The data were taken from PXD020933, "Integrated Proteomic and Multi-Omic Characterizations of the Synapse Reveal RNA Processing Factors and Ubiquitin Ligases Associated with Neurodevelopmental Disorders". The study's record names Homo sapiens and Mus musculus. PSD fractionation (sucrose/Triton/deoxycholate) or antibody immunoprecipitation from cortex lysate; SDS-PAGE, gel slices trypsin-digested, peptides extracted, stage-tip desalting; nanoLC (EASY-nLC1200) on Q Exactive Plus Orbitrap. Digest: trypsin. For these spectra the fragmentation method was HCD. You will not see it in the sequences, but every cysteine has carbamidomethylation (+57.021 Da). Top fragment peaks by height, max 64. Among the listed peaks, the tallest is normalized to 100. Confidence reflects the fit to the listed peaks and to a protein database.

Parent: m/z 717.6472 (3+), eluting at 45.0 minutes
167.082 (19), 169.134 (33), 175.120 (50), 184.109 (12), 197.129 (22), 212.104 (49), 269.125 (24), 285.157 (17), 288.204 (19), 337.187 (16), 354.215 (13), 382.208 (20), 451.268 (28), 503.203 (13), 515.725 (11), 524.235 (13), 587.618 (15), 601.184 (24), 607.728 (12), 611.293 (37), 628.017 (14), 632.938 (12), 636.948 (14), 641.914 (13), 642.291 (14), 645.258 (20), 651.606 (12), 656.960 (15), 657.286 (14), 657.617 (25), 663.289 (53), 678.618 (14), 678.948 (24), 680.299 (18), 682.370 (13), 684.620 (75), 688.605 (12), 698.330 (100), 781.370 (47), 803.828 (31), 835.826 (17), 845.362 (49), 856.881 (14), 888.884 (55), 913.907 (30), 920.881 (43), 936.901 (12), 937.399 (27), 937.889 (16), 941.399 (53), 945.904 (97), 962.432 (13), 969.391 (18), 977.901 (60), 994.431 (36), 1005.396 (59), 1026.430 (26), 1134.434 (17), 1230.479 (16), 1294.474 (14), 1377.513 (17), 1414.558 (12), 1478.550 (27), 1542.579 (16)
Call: VPNGLKTM[Oxidation]CECM[Oxidation]SCYLR
Estimated probability: 99%
Competing matches: none
PTMs: oxidation on M8 and oxidation on M12
Matched intensity: 65%
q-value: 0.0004
Neutral mass: 2149.920 Da
Residues whose order the peaks leave open: G4-L5, K6-M8
Fragment annotation:
167.082 19 ?
169.134 33 a_2+
175.120 50 y_1+
184.109 12 ?
197.129 22 b_2+
212.104 49 ?
269.125 24 int. PNG
285.157 17 int. NGL
288.204 19 y_2+
337.187 16 ?
354.215 13 ?
382.208 20 int. PNGL
451.268 28 y_3+
503.203 13 y_7++
515.725 11 ?
524.235 13 ?
587.618 15 ?
601.184 24 ?
607.728 12 ?
611.293 37 y_4+
628.017 14 ?
632.938 12 ?
636.948 14 ?
641.914 13 ?
642.291 14 ?
645.258 20 ?
651.606 12 ?
656.960 15 ?
657.286 14 ?
657.617 25 ?
663.289 53 ?
678.618 14 ?
678.948 24 ?
680.299 18 ?
682.370 13 ?
684.620 75 y_16+++
688.605 12 ?
698.330 100 y_5+
781.370 47 y_6-CH4SO+
803.828 31 y_12-CH4SO++
835.826 17 y_12++
845.362 49 y_6+
856.881 14 ?
888.884 55 y_14-CH4SO++
913.907 30 ?
920.881 43 y_14++
936.901 12 ?
937.399 27 ?
937.889 16 ?
941.399 53 y_7-CH4SO+
945.904 97 y_15-CH4SO++
962.432 13 ?
969.391 18 y_15-NH3++
977.901 60 y_15++
994.431 36 y_16-CH4SO++
1005.396 59 y_7+
1026.430 26 y_16++
1134.434 17 y_8+
1230.479 16 y_9-CH4SO+
1294.474 14 y_9+
1377.513 17 y_10-CH4SO+
1414.558 12 ?
1478.550 27 y_11-CH4SO+
1542.579 16 ?